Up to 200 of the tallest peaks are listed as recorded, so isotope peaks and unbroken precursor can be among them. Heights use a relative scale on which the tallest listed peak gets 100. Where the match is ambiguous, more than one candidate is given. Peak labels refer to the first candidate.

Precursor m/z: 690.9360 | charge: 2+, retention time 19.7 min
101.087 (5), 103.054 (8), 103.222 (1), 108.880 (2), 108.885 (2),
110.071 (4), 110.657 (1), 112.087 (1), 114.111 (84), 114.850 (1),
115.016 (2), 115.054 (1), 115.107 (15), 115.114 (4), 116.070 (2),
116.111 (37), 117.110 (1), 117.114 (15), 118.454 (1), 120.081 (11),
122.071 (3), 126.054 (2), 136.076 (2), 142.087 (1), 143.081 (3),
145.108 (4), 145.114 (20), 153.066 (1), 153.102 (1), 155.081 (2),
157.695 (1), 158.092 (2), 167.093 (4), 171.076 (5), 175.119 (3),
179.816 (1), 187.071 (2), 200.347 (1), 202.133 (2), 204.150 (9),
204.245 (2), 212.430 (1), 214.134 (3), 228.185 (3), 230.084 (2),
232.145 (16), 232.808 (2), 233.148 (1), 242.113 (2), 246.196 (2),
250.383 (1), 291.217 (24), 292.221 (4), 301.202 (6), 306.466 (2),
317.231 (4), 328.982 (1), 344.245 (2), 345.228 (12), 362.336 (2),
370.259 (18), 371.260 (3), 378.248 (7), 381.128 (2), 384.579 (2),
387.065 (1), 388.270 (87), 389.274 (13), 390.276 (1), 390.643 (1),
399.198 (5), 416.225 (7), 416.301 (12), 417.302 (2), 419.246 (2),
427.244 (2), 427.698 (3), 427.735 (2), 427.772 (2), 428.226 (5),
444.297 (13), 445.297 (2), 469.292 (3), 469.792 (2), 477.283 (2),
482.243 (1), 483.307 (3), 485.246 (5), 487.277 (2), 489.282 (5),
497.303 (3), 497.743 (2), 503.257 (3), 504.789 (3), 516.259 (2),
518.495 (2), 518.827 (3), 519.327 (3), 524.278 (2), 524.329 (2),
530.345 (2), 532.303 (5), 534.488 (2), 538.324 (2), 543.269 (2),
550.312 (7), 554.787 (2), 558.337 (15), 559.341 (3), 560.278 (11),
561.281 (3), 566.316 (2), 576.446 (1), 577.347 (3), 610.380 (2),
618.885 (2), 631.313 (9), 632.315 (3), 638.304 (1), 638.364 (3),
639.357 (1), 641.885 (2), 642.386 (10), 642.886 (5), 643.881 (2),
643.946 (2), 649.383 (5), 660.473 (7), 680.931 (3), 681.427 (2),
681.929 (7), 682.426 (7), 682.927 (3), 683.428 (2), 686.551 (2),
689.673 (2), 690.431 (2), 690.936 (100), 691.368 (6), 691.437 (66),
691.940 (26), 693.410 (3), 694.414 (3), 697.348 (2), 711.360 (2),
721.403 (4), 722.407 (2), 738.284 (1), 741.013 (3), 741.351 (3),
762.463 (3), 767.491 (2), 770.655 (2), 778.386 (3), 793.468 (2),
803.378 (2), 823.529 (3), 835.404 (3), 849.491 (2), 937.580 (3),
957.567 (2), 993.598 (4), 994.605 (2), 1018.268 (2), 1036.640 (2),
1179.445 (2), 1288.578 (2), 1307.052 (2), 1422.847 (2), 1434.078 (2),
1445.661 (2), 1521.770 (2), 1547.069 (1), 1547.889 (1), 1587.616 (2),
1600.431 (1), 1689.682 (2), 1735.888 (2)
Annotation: 114.111 tag reporter, 115.107 tag reporter, 115.114 tag reporter, 116.111 tag reporter, 117.110 tag reporter, 117.114 tag reporter, 136.076 imm. Y, 204.150 a1+, 232.145 b1+, 233.148 b1+ isotope, 291.217 y1+, 292.221 y1+ isotope, 317.231 a2+, 345.228 b2+, 370.259 y2-H2O+, 371.260 y2-H2O+ isotope, 388.270 y2+, 389.274 y2+ isotope, 390.276 y2+ 2nd isotope, 416.301 a3+, 417.302 a3+ isotope, 444.297 b3+, 445.297 b3+ isotope, 469.292 y5++, 469.792 y5++ isotope, 497.303 b6++, 518.827 y6++, 519.327 y6++ isotope, 530.345 a4+, 550.312 NYK[+144.1021] internal, 558.337 b4+, 559.341 b4+ isotope, 649.383 VNYK[+144.1021] internal, 660.473 y3+, 681.929 parent-H2O++, 682.426 parent-H2O++ isotope, 682.927 parent-H2O++ 2nd isotope, 683.428 parent-H2O++ 3rd isotope, 690.936 parent++, 691.437 parent++ isotope, 691.940 parent++ 2nd isotope, 693.410 a5+, 721.403 b5+, 722.407 b5+ isotope, 823.529 y4+, 937.580 y5+, 993.598 b6+, 994.605 b6+ isotope, 1036.640 y6+
Likeliest peptide: [+144.1021]-SIVNYK[+144.1021]PK[+144.1021] (0.99)
Modifications: an iTRAQ 4-plex tag on the N-terminus, an iTRAQ 4-plex tag on K6 and an iTRAQ 4-plex tag on K8; Chemical formula: C56[13C]9H109N14[15N]3O15; Mass error: +5.2 ppm; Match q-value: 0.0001; Species: Homo sapiens; Precursor neutral mass: 1379.857 Da; Order taken from the database: none

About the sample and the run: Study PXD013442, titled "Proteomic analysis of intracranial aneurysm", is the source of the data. Sampled organism(s): Homo sapiens. The sample: material: brain vessel tissue; groups in itraq mix: control and three intracranial aneurysm subgroups (pooled). Proteolysis: trypsin. These are HCD spectra acquired on LTQ Orbitrap.